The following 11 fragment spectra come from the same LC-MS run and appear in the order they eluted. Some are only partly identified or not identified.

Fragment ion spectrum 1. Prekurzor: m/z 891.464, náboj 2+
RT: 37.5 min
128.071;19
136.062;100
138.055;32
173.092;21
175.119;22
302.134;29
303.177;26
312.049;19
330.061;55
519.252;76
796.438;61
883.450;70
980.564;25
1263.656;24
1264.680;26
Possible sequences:
  RVLQSPDAIPADSEAGR: 90%
Peak identities:
128.071;19 <unassigned>
136.062;100 <unassigned>
138.055;32 <unassigned>
173.092;21 <unassigned>
175.119;22 <y1+>
302.134;29 <unassigned>
303.177;26 <y3+>
312.049;19 <unassigned>
330.061;55 <unassigned>
519.252;76 <y5+>
796.438;61 <b7+>
883.450;70 <unassigned>
980.564;25 <b9+>
1263.656;24 <b12+>
1264.680;26 <unassigned>

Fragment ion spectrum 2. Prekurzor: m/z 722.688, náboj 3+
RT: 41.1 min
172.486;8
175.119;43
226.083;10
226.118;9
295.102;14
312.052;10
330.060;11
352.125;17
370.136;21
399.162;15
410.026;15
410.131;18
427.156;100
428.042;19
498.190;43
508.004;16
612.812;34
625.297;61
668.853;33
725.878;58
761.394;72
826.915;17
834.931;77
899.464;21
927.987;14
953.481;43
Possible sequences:
  [Gln->pyro-Glu]-QNSGGAFANINRPVSGATHER: 90%
Peak identities:
172.486;8 <unassigned>
175.119;43 <y1+>
226.083;10 <b2+>
226.118;9 <unassigned>
295.102;14 <b3-H2O+>
312.052;10 <unassigned>
330.060;11 <unassigned>
352.125;17 <b4-H2O+>
370.136;21 <b4+>
399.162;15 <a5+>
410.026;15 <unassigned>
410.131;18 <b5-NH3+>
427.156;100 <b5+>
428.042;19 <unassigned>
498.190;43 <b6+>
508.004;16 <unassigned>
612.812;34 <unassigned>
625.297;61 <unassigned>
668.853;33 <y12++>
725.878;58 <y13++>
761.394;72 <y14++>
826.915;17 <unassigned>
834.931;77 <y15++>
899.464;21 <unassigned>
927.987;14 <unassigned>
953.481;43 <y9+>

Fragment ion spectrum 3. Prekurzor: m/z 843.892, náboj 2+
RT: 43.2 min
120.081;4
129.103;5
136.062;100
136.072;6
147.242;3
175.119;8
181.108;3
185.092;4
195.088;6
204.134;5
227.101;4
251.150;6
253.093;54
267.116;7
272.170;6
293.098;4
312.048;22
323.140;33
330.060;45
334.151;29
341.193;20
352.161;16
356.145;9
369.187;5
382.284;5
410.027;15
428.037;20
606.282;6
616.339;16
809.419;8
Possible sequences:
  HDVFESYPEELHGK: 90%
Peak identities:
120.081;4 <imm(F)>
129.103;5 <y1-H2O+>
136.062;100 <unassigned>
136.072;6 <unassigned>
147.242;3 <unassigned>
175.119;8 <unassigned>
181.108;3 <unassigned>
185.092;4 <unassigned>
195.088;6 <unassigned>
204.134;5 <y2+>
227.101;4 <unassigned>
251.150;6 <unassigned>
253.093;54 <b2+>
267.116;7 <unassigned>
272.170;6 <unassigned>
293.098;4 <unassigned>
312.048;22 <unassigned>
323.140;33 <unassigned>
330.060;45 <unassigned>
334.151;29 <b3-H2O+>
341.193;20 <y3+>
352.161;16 <b3+>
356.145;9 <internal-PEE>
369.187;5 <unassigned>
382.284;5 <unassigned>
410.027;15 <unassigned>
428.037;20 <unassigned>
606.282;6 <unassigned>
616.339;16 <unassigned>
809.419;8 <y7+>

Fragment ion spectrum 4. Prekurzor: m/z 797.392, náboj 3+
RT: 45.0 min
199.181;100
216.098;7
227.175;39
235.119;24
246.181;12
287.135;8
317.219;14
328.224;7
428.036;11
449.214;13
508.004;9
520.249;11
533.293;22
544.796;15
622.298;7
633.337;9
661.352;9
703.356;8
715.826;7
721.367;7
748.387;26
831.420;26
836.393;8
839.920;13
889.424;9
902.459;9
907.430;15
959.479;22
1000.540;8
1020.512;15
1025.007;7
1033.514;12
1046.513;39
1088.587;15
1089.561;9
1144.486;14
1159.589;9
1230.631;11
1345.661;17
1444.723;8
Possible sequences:
  ILTANTPHVDAISGAT[Phospho]SQSEAVK: 85%
  ILTANTPHVDAISGATS[Phospho]QSEAVK: 10%
Peak identities under the best match:
199.181;100 <a2+>
216.098;7 <internal-NT>
227.175;39 <b2+>
235.119;24 <internal-PH>
246.181;12 <y2+>
287.135;8 <internal-TAN>
317.219;14 <y3+>
328.224;7 <b3+>
428.036;11 <unassigned>
449.214;13 <internal-PHVD>
508.004;9 <unassigned>
520.249;11 <internal-PHVDA>
533.293;22 <y5+>
544.796;15 <unassigned>
622.298;7 <unassigned>
633.337;9 <internal-PHVDAI>
661.352;9 <y6+>
703.356;8 <unassigned>
715.826;7 <unassigned>
721.367;7 <unassigned>
748.387;26 <y7+>
831.420;26 <unassigned>
836.393;8 <unassigned>
839.920;13 <y17-H3PO4++>
889.424;9 <unassigned>
902.459;9 <y9-H3PO4+>
907.430;15 <unassigned>
959.479;22 <y10-H3PO4+>
1000.540;8 <unassigned>
1020.512;15 <unassigned>
1025.007;7 <unassigned>
1033.514;12 <y21-H3PO4++>
1046.513;39 <y11-H3PO4+>
1088.587;15 <unassigned>
1089.561;9 <unassigned>
1144.486;14 <y11+>
1159.589;9 <y12-H3PO4+>
1230.631;11 <y13-H3PO4+>
1345.661;17 <y14-H3PO4+>
1444.723;8 <unassigned>

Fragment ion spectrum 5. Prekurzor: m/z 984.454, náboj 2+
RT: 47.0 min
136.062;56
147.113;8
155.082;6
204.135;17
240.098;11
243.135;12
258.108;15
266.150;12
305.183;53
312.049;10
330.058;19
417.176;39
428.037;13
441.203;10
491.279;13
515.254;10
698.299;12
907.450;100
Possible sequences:
  QSLEQEAM[Oxidation]QPGFDSVTGK: 90%
Peak identities:
136.062;56 <unassigned>
147.113;8 <y1+>
155.082;6 <internal-PG>
204.135;17 <y2+>
240.098;11 <internal-EQ-H2O>
243.135;12 <internal-LE>
258.108;15 <internal-EQ>
266.150;12 <unassigned>
305.183;53 <y3+>
312.049;10 <unassigned>
330.058;19 <unassigned>
417.176;39 <internal-PGFD>
428.037;13 <unassigned>
441.203;10 <b4-NH3+>
491.279;13 <y5+>
515.254;10 <unassigned>
698.299;12 <b6-NH3+>
907.450;100 <y9+>

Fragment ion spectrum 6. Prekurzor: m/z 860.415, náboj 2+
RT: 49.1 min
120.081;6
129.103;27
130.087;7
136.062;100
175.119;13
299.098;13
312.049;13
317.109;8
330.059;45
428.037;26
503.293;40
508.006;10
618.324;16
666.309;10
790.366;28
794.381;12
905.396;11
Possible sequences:
  VEVINPYDDGDLNTR: 90%
Peak identities:
120.081;6 <unassigned>
129.103;27 <unassigned>
130.087;7 <unassigned>
136.062;100 <unassigned>
175.119;13 <y1+>
299.098;13 <unassigned>
312.049;13 <unassigned>
317.109;8 <unassigned>
330.059;45 <unassigned>
428.037;26 <unassigned>
503.293;40 <y4+>
508.006;10 <unassigned>
618.324;16 <y5+>
666.309;10 <unassigned>
790.366;28 <y7+>
794.381;12 <unassigned>
905.396;11 <y8+>

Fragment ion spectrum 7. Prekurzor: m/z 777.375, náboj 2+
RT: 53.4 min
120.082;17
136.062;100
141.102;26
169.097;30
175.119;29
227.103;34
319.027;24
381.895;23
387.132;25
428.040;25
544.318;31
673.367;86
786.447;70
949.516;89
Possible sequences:
  APEC[Carbamidomethyl]FYIEQQLR: 99%
Peak identities:
120.082;17 <imm(F)>
136.062;100 <unassigned>
141.102;26 <a2+>
169.097;30 <b2+>
175.119;29 <y1+>
227.103;34 <internal-PE>
319.027;24 <unassigned>
381.895;23 <unassigned>
387.132;25 <internal-PEC[Carbamidomethyl]>
428.040;25 <unassigned>
544.318;31 <y4+>
673.367;86 <y5+>
786.447;70 <y6+>
949.516;89 <y7+>

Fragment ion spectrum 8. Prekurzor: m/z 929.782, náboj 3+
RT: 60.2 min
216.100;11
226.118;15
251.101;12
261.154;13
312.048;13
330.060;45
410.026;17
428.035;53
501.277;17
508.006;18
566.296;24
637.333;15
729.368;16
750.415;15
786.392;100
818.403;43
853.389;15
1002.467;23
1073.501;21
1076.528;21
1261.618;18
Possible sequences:
  DSGKPVYAVGSSYSQGQYYLASFANK: 90%
Peak identities:
216.100;11 <unassigned>
226.118;15 <unassigned>
251.101;12 <unassigned>
261.154;13 <y2+>
312.048;13 <unassigned>
330.060;45 <unassigned>
410.026;17 <unassigned>
428.035;53 <unassigned>
501.277;17 <unassigned>
508.006;18 <unassigned>
566.296;24 <y5+>
637.333;15 <y6+>
729.368;16 <b7-H2O+>
750.415;15 <y7+>
786.392;100 <unassigned>
818.403;43 <b8+>
853.389;15 <unassigned>
1002.467;23 <unassigned>
1073.501;21 <unassigned>
1076.528;21 <y9+>
1261.618;18 <y11+>

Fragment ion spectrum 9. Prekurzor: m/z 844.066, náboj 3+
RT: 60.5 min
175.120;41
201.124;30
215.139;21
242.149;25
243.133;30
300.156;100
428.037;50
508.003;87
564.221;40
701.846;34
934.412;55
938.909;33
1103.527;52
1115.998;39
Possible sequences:
  ALDLQLDDEDRQAIAALDC[Carbamidomethyl]NDR: 90%
Peak identities:
175.120;41 <y1+>
201.124;30 <unassigned>
215.139;21 <unassigned>
242.149;25 <internal-LQ>
243.133;30 <unassigned>
300.156;100 <b3+>
428.037;50 <unassigned>
508.003;87 <unassigned>
564.221;40 <y4+>
701.846;34 <y12++>
934.412;55 <y8+>
938.909;33 <y16++>
1103.527;52 <unassigned>
1115.998;39 <unassigned>

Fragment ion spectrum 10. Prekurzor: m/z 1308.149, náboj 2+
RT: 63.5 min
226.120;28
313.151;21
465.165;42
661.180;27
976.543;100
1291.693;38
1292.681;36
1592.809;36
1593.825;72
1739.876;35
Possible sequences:
  YPQSGTLEFSDVTVDQTTGSITLR: 60%
  something else: 40%
Peak identities:
226.120;28 <internal-PQ>
313.151;21 <internal-PQS>
465.165;42 <unassigned>
661.180;27 <unassigned>
976.543;100 <y9+>
1291.693;38 <y12+>
1292.681;36 <unassigned>
1592.809;36 <y15+>
1593.825;72 <unassigned>
1739.876;35 <y16+>

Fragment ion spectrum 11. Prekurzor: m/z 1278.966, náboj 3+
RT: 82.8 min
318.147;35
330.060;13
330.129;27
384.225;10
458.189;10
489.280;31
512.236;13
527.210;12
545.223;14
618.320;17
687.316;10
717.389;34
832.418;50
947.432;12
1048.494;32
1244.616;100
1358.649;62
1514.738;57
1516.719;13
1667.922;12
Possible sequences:
  DDVQSIAAQIYEGLSFGAGDAVIGVNPVTDDVENLSR: 90%
Peak identities:
318.147;35 <unassigned>
330.060;13 <unassigned>
330.129;27 <b3+>
384.225;10 <internal-IAAQ>
458.189;10 <b4+>
489.280;31 <y4+>
512.236;13 <unassigned>
527.210;12 <b5-H2O+>
545.223;14 <b5+>
618.320;17 <y5+>
687.316;10 <unassigned>
717.389;34 <y6+>
832.418;50 <y7+>
947.432;12 <y8+>
1048.494;32 <y9+>
1244.616;100 <y11+>
1358.649;62 <y12+>
1514.738;57 <y14+>
1516.719;13 <unassigned>
1667.922;12 <unassigned>

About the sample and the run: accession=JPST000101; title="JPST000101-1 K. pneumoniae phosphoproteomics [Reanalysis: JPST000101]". Material from Klebsiella pneumoniae was analysed. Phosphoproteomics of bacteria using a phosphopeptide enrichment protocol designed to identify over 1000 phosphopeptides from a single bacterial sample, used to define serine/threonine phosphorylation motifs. Experimental condition: extract: phosphopeptide enrichment. Peptides were produced with trypsin as the protease. Instrument | TripleTOF 5600.